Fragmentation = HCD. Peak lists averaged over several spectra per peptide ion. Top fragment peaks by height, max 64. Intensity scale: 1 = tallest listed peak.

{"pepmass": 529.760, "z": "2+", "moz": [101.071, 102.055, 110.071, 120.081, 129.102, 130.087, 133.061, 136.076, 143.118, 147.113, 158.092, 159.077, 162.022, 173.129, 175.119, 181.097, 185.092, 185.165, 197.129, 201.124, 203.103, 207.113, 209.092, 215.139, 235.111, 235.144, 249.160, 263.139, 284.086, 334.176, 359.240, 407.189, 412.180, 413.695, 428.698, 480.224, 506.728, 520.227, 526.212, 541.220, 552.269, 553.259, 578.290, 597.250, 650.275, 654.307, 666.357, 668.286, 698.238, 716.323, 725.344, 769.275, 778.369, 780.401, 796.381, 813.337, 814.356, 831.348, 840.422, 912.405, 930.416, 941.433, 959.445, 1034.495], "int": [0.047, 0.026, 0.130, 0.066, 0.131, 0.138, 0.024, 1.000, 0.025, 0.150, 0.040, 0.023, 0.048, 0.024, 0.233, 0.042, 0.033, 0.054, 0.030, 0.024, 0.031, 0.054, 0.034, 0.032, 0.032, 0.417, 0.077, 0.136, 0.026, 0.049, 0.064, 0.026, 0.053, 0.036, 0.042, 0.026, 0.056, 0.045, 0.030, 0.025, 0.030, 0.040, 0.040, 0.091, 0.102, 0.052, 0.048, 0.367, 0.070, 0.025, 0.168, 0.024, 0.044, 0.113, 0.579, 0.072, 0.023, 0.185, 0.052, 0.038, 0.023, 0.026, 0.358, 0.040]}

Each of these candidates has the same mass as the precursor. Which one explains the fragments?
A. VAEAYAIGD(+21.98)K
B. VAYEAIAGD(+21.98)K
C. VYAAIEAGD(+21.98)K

Final answer: C, VYAAIEAGD(+21.98)K.

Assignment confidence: 99%
Peak annotations: imm E 102.055; y1-H2O 129.102; y1-NH3 130.087; imm Y 136.076; y1 147.113; int. YA-CO 207.113; int. YA 235.111; a2 235.144; b2 263.139; b3 334.176; y4 412.180; y9²⁺ 480.224; y5 541.220; y6 654.307; y7 725.344; y8-H2O 778.369; y8 796.381; b9 912.405; y9-H2O 941.433; y9 959.445